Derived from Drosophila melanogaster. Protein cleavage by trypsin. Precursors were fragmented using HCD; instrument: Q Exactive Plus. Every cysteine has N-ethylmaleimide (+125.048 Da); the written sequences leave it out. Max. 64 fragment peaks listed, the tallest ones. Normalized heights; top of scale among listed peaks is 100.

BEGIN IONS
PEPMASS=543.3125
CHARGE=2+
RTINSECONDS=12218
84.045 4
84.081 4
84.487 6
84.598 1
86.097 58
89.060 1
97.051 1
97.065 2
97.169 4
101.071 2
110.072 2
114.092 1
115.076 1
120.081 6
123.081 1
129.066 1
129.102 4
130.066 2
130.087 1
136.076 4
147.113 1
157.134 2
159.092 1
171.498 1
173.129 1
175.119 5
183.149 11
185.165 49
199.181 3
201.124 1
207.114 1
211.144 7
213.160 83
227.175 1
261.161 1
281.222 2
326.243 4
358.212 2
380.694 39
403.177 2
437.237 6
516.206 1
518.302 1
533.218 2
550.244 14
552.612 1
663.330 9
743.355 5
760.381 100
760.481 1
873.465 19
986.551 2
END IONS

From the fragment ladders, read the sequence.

A precursor at m/z 543.3125 with charge 2+ means a neutral mass of 1084.610 Da.

y-ion ladder, read starting at the C-terminus, from H2O plus a proton (19.018):
y1 175.119: +156.101 = R
y2 403.177: +228.058 = C(+125.05)
y3 550.244: +147.067 = F
y4 663.330: +113.086 = L/I
y5 760.381: +97.051 = P
y6 873.465: +113.084 = L/I
y7 986.551: +113.086 = L/I
The gap from the last y ion to the whole peptide (MH+) is 99.07, which corresponds to V

b series, read from the N-terminus, starting from a proton (1.007):
b2 213.160: +212.153 = a gap that fits L/I + V (order open)
b3 326.243: +113.083 = L/I

The matched peptide reads VLLPIFCR and has a calculated mass of 1084.610 Da. Telling L from I takes more than these masses.

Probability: 0.99
Labelled peaks: 175.119 (y_1); 403.177 (y_2); 550.244 (y_3); 663.330 (y_4); 760.381 (y_5); 380.694 (y_5 2+); 873.465 (y_6); 437.237 (y_6 2+); 986.551 (y_7); 213.160 (b_2); 326.243 (b_3); 533.218 (y_3-NH3); 743.355 (y_5-NH3); 185.165 (a_2); 183.149 (internal LP-CO); 199.181 (internal LL-CO); 211.144 (internal LP); 227.175 (internal LL); 261.161 (internal IF); 358.212 (internal PIF); 86.097 (L/I immonium); 120.081 (F immonium)